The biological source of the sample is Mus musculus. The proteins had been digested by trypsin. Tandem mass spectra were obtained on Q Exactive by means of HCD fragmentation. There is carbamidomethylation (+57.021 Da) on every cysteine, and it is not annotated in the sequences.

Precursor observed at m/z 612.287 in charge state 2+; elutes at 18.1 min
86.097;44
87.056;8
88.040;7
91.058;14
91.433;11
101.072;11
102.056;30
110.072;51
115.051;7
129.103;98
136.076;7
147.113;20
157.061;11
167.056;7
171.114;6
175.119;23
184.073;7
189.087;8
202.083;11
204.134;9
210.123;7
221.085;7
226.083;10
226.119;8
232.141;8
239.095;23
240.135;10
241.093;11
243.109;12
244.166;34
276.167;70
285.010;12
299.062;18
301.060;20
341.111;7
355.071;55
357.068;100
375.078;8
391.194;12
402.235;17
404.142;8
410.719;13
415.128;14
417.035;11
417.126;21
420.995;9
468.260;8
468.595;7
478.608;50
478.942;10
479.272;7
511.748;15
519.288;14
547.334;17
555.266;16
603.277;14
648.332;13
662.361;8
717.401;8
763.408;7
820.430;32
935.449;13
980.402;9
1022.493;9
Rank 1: GGSSDGTDRFPK
Confidence: 0.99
Modified residues: none | Calculated mass: 1222.5578 Da | Explained intensity: 30% | Bond coverage: 9 of 11 | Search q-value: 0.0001 | From protein: Transcriptional regulator ATRX (Atrx, Q61687) | Taxon: Mus musculus | Precursor neutral mass: 1222.559 Da | Residues whose order the peaks leave open: R9-F10
Ion assignments: 147.113 [y1]; 244.166 [y2]; 547.334 [y4]; 662.361 [y5]; 763.408 [y6]; 820.430 [y7]; 410.719 [y7^2]; 935.449 [y8]; 1022.493 [y9]; 511.748 [y9^2]; 555.266 [y10^2]; 115.051 [b2]; 202.083 [b3]; 404.142 [b5]; 980.402 [b10]; 129.103 [y1-H2O]; 184.073 [b3-H2O]; 87.056 [a2]; 603.277 [p-H2O^2]; 88.040 [immonium D]